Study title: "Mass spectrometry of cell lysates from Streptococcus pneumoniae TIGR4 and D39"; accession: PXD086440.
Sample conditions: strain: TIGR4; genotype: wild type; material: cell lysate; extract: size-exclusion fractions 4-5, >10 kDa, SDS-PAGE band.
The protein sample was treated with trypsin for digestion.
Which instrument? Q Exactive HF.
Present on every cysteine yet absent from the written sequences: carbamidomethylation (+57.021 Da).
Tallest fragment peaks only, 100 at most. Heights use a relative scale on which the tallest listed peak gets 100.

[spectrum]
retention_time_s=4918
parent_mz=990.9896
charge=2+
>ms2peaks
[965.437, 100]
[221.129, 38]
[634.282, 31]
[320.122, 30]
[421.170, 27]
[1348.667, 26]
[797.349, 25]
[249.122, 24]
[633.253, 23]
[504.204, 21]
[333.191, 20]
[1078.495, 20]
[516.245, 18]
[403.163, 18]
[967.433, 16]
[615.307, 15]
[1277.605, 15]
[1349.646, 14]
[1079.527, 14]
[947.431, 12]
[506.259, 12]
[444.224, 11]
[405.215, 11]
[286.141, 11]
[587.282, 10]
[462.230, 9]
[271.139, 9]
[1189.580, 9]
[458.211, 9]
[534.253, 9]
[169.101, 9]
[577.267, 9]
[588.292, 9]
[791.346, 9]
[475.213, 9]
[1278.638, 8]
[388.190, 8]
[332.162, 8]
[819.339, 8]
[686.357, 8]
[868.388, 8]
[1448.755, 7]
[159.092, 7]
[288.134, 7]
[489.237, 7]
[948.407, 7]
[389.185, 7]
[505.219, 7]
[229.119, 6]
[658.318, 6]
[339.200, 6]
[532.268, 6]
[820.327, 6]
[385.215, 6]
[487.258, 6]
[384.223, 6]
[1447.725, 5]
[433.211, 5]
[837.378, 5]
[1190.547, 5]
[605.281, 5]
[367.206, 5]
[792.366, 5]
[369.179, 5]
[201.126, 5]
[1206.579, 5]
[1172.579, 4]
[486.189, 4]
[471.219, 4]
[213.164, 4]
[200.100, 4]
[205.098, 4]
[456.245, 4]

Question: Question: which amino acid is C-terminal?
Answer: Lysine, symbol K.

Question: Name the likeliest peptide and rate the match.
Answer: TFGDLVAAQLPAYGDEWK (prob. 99%)

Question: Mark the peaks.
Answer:
immonium W	159.092
internal FG	205.098
a2	221.129
internal DL	229.119
b2	249.122
internal AAQ	271.139
internal GDL	286.141
b3-H2O	288.134
internal FGD	320.122
internal PAY	332.162
y2	333.191
internal QLP	339.200
internal AAQL	384.223
internal PAYG	389.185
b4-H2O	403.163
b4	421.170
internal FGDL	433.211
y3-H2O	444.224
y3	462.230
a5	506.259
b5-H2O	516.245
b5	534.253
y4	577.267
b6-H2O	615.307
internal PAYGDE	633.253
y5	634.282
b7-H2O	686.357
y6	797.349
y7	868.388
y8-H2O	947.431
y8-NH3	948.407
y8	965.437
y10	1206.579
y11	1277.605
y12	1348.667
y13	1447.725

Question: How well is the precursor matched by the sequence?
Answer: Calculation gives m/z 990.9887, hence an error of +0.9 ppm.